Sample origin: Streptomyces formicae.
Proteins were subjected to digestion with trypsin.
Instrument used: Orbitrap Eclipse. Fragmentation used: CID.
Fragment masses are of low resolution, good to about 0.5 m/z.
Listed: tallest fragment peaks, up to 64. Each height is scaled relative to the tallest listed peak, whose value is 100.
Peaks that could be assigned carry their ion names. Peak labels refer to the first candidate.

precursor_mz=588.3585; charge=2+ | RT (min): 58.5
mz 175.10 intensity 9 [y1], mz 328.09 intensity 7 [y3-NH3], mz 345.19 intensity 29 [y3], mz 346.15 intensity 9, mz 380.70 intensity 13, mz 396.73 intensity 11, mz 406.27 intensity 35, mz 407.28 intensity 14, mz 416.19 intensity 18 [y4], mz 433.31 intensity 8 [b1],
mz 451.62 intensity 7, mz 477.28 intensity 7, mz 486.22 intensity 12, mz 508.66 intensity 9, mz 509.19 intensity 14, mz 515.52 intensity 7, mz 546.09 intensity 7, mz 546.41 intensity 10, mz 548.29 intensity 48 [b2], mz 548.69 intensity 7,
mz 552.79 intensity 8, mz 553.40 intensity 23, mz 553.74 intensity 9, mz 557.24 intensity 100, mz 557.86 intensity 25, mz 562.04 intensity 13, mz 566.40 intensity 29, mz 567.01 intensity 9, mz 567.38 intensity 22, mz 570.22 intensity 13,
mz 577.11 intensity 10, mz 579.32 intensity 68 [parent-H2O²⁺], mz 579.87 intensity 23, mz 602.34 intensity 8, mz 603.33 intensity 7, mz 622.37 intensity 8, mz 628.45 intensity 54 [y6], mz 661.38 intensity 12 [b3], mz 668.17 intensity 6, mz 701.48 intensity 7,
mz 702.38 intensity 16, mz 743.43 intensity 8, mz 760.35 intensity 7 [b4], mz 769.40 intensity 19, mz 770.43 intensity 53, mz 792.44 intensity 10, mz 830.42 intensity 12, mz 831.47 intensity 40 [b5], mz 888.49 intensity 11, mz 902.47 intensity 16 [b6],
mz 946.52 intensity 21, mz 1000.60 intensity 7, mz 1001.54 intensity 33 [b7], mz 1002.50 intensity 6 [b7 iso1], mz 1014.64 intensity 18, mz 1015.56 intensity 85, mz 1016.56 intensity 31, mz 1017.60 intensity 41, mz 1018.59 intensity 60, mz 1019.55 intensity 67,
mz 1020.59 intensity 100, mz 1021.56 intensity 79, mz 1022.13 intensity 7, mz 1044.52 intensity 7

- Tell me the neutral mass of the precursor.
  1174.702 Da, where the mass equals 2 times (m/z − 1.00728).

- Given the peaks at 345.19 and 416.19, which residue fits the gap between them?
  The interval measures 71.00 and matches alanine (A), residue mass 71.04.

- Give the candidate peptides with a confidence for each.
  (tmtpro)-QDLVAAVR
Confidence in the match: firm
Runners-up: none close

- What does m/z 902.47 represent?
  The peak at m/z 902.47 is b6: the first 6 residues (QDLVAA), charge 1+.

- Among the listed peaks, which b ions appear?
  b1, b2, b3, b4, b5, b6 and b7.

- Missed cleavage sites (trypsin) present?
  There are none.

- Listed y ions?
  y1, y3, y4 and y6.